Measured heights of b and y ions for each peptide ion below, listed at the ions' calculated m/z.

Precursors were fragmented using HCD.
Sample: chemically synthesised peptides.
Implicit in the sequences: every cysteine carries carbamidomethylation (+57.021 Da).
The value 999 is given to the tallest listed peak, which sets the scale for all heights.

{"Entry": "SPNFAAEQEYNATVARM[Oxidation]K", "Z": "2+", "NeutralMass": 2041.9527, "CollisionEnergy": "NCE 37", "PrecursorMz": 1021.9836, "Mz": [185.092, 299.135, 446.203, 517.241, 521.286, 588.278, 721.403, 906.483, 1069.546, 1198.589, 1455.690], "RelativeIntensity": [945, 999, 946, 553, 218, 202, 164, 177, 159, 184, 364], "ion": ["b2", "b3", "b4", "b5", "y4", "b6", "y6", "y8", "y9", "y10", "y12"]}

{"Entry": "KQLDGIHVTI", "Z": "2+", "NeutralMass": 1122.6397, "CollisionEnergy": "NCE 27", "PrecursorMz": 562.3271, "Mz": [132.102, 233.150, 257.161, 332.218, 370.245, 396.722, 446.256, 469.277, 485.272, 496.780, 498.280, 542.293, 639.382, 655.377, 754.409, 792.436, 867.493, 891.505, 992.552, 995.552], "RelativeIntensity": [21, 276, 38, 40, 33, 999, 457, 122, 63, 467, 9, 16, 56, 209, 81, 266, 175, 229, 11, 112], "ion": ["y1", "y2", "b2", "y3", "b3", "b7^2", "b8^2", "y4", "b4", "b9^2", "y9^2", "b5", "y6", "b6", "y7", "b7", "y8", "b8", "b9", "y9"]}

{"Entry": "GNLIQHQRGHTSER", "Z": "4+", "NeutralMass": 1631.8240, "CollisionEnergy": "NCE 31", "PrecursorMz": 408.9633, "Mz": [172.072, 175.119, 246.624, 285.156, 304.162, 369.852, 391.194, 412.538, 421.715, 450.232, 485.744, 487.927, 492.241, 554.274, 618.303, 629.300, 674.845, 686.322], "RelativeIntensity": [442, 330, 27, 108, 54, 377, 236, 165, 100, 478, 567, 270, 247, 999, 932, 34, 165, 89], "ion": ["b2", "y1", "y4^2", "b3", "y2", "y9^3", "y3", "y10^3", "y7^2", "y11^3", "y8^2", "y12^3", "y4", "y9^2", "y10^2", "y5", "y11^2", "y6"]}

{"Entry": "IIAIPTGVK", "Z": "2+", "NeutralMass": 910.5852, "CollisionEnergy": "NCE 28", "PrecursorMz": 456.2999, "Mz": [147.113, 227.175, 246.181, 251.155, 298.213, 303.203, 307.697, 399.758, 404.250, 501.303, 614.387, 685.424, 798.508], "RelativeIntensity": [17, 206, 10, 5, 117, 22, 8, 9, 8, 497, 105, 999, 149], "ion": ["y1", "b2", "y2", "y5^2", "b3", "y3", "y6^2", "y8^2", "y4", "y5", "y6", "y7", "y8"]}

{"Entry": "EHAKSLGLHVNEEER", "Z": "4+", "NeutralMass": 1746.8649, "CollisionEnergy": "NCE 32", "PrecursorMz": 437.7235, "Mz": [175.119, 267.109, 304.162, 325.179, 338.146, 388.183, 396.216, 399.207, 439.230, 456.712, 466.241, 470.916, 482.244, 487.264, 494.595, 513.254, 525.258, 540.281, 541.765, 553.273, 562.247, 593.820, 598.307, 641.823, 676.290, 705.870, 775.358, 912.417], "RelativeIntensity": [489, 370, 553, 92, 115, 91, 45, 170, 35, 464, 118, 66, 36, 176, 119, 93, 56, 204, 840, 75, 398, 51, 232, 274, 999, 51, 370, 79], "ion": ["y1", "b2", "y2", "b9^3", "b3", "y6^2", "b11^3", "y10^3", "b12^3", "y7^2", "b4", "y12^3", "b13^3", "b9^2", "y13^3", "y8^2", "b14^3", "y14^3", "y9^2", "b5", "y4", "b11^2", "y10^2", "y11^2", "y5", "y12^2", "y6", "y7"]}